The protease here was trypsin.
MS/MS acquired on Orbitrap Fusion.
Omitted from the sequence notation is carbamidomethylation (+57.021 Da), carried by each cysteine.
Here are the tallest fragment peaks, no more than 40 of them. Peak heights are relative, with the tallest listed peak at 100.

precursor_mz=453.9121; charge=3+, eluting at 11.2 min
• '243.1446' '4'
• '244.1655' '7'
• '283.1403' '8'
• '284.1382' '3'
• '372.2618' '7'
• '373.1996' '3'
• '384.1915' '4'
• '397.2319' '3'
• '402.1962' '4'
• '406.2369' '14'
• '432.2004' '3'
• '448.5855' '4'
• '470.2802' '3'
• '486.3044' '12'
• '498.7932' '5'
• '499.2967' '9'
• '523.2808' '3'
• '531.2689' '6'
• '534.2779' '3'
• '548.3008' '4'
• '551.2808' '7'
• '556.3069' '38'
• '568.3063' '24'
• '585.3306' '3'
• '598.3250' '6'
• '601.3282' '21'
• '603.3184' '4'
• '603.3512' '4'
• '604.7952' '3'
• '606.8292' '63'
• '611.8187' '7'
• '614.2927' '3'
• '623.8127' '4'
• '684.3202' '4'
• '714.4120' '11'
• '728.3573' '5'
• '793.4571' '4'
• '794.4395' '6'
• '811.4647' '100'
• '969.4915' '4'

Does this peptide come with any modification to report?
Negative.

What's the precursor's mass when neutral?
A neutral mass of 1358.714 Da follows from (m/z − 1.00728) × 3.

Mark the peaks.
- 243.1446: int NK
- 244.1655: y2+
- 372.2618: y3+
- 397.2319: y7-H2O++
- 402.1962: int TDGK
- 406.2369: y7++
- 470.2802: y8++
- 486.3044: y4+
- 498.7932: y9++
- 556.3069: y10++
- 568.3063: int PIDNK
- 598.3250: y11-NH3++
- 601.3282: y5+
- 606.8292: y11++
- 714.4120: y6+
- 793.4571: y7-H2O+
- 794.4395: y7-NH3+
- 811.4647: y7+

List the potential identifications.
FTDGKPIDNKPK (confident)

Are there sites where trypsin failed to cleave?
No site was missed.

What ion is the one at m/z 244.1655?
The identity of the m/z 244.1655 peak is y2+: the last 2 residues (PK), charge 1+.

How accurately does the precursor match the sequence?
The calculated m/z equals 453.9137; accordingly, the error equals -3.6 ppm.